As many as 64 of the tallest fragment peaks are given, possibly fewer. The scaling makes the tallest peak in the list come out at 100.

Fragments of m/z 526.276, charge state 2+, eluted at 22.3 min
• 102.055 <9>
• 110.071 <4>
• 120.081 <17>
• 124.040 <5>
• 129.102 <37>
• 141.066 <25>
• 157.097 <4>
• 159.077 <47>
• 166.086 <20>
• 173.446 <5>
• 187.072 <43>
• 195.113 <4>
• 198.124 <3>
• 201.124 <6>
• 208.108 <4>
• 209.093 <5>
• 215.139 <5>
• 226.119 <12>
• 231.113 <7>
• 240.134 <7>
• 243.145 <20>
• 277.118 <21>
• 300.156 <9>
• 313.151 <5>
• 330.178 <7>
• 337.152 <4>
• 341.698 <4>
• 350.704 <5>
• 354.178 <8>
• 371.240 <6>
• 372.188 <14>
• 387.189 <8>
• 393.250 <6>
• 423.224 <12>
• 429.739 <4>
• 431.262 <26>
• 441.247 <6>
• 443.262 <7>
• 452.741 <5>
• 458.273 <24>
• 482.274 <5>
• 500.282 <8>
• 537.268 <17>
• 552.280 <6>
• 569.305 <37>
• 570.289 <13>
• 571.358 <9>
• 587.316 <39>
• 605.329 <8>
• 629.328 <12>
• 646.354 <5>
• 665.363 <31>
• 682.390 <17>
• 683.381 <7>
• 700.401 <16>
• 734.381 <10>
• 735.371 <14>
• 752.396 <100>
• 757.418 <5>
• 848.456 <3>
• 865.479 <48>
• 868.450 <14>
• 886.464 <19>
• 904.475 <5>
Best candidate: GEISKNKEF
Probability: 99%
Molecular formula: C46H74N12O16; Protein: PAN2-PAN3 deadenylation complex catalytic subunit PAN2 (PAN2, Q504Q3); Protein's organism: Homo sapiens; Residues the ladder does not order: G1-E2
Ion assignments:
m/z 102.055: imm E
m/z 120.081: imm F
m/z 159.077: a2
m/z 166.086: y1
m/z 187.072: b2
m/z 201.124: int(IS)
m/z 243.145: int(KN)
m/z 277.118: y2-H2O
m/z 300.156: b3
m/z 330.178: int(SKN)
m/z 354.178: int(NKE-H2O)
m/z 371.240: int(KNK)
m/z 372.188: int(NKE)
m/z 387.189: b4
m/z 423.224: y3
m/z 443.262: int(ISKN)
m/z 458.273: int(SKNK)
m/z 500.282: int(KNKE)
m/z 537.268: y4
m/z 629.328: b6
m/z 665.363: y5
m/z 734.381: y6-H2O
m/z 735.371: y6-NH3
m/z 752.396: y6
m/z 757.418: b7
m/z 848.456: y7-NH3
m/z 865.479: y7
m/z 868.450: b8-H2O
m/z 886.464: b8

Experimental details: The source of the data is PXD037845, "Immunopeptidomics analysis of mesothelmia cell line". Sample species: Homo sapiens. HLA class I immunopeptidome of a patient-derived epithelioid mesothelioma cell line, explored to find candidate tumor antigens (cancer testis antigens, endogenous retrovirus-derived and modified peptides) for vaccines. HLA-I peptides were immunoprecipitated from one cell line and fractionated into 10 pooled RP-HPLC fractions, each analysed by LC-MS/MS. No digest: the peptides were measured without adding a protease. Data acquired on Orbitrap Fusion.